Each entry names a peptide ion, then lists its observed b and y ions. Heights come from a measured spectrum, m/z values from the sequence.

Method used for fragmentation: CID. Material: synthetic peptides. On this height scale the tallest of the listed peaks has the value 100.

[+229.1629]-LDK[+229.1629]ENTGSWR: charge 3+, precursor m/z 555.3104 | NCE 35
175.119 7 y1
343.254 7 b1
360.675 2 y6++
361.198 4 y2
408.273 8 b3++
448.230 2 y3
458.281 55 b2
472.794 31 b4++
505.252 6 y4
529.816 22 b5++
580.340 5 b6++
603.825 100 y8++
606.299 6 y5
608.851 18 b7++
652.367 49 b8++
661.339 27 y9++
720.342 13 y6
745.406 30 b9++
849.385 3 y7

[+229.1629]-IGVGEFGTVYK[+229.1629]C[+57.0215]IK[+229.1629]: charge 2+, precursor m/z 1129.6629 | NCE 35
343.254 18 b1
376.276 32 y1
400.276 8 b2
489.360 11 y2
499.344 30 b3
556.366 14 b4
649.390 11 y3
685.408 49 b5
713.928 9 y8++
787.462 41 y9++
805.471 11 b11++
832.477 39 b6
851.984 4 y10++
880.495 26 y11++
885.487 28 b12++
889.498 30 b7
930.029 14 y12++
942.029 26 b13++
958.539 100 y13++
990.546 12 b8
1006.648 43 y4
1089.614 52 b9
1169.712 84 y5
1252.677 20 b10
1268.780 28 y6
1369.828 27 y7
1426.849 70 y8
1573.918 57 y9
1609.935 19 b11
1702.960 10 y10
1759.982 66 y11
1769.966 4 b12
1859.050 9 y12
1883.050 32 b13
1916.072 73 y13

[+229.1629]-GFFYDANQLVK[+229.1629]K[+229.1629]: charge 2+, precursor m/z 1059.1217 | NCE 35
376.276 10 y1
434.260 7 b2
581.328 11 b3
594.397 4 y6++
629.916 39 y7++
687.429 5 y8++
733.534 38 y2
744.392 14 b4
768.961 3 y9++
832.602 17 y3
842.495 7 y10++
859.419 100 b5
871.488 28 b11++
916.030 11 y11++
930.456 7 b6
945.686 14 y4
1044.499 6 b7
1073.745 8 y5
1172.557 11 b8
1187.788 10 y6
1258.825 76 y7
1285.641 14 b9
1373.852 17 y8
1384.710 22 b10
1536.915 13 y9
1683.983 5 y10
1741.968 13 b11
1831.052 2 y11

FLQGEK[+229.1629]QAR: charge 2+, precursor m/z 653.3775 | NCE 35
246.156 5 y2
261.160 11 b2
366.240 100 y4++
374.215 8 y3
389.218 5 b3
430.761 5 y5++
446.240 8 b4
459.272 34 y6++
466.774 8 b6++
523.301 89 y7++
530.803 11 b7++
566.322 18 b8++
575.282 29 b5
579.843 37 y8++
731.473 26 y4
860.515 5 y5
917.537 42 y6
932.540 16 b6
1045.595 24 y7
1060.599 21 b7
1131.636 42 b8

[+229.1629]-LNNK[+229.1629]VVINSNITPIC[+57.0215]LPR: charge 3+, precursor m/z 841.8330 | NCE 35
272.172 4 y2
273.147 2 y4++
329.689 6 y5++
343.254 10 b1
378.215 2 y6++
428.739 10 y7++
457.297 8 b2
464.803 33 b4++
485.281 4 y8++
514.337 53 b5++
542.303 4 y9++
545.286 10 y4
563.871 96 b6++
571.340 8 b3
620.413 57 b7++
642.840 8 y11++
658.370 12 y5
677.435 69 b8++
699.382 16 y12++
720.951 22 b9++
748.916 10 y13++
755.423 73 y6
777.972 100 b10++
798.451 51 y14++
834.514 6 b11++
856.471 51 y7
885.038 65 b12++
928.598 10 b4
933.564 6 b13++
969.555 24 y8
977.079 6 y15++
990.106 16 b14++
1027.666 10 b5
1034.101 4 y16++
1070.122 8 b15++
1083.598 29 y9
1091.122 14 y17++
1126.735 31 b6
1170.630 27 y10
1175.190 33 b17++
1239.819 8 b7
1284.673 29 y11
1353.862 8 b8
1397.757 20 y12
1496.825 6 y13
1595.894 2 y14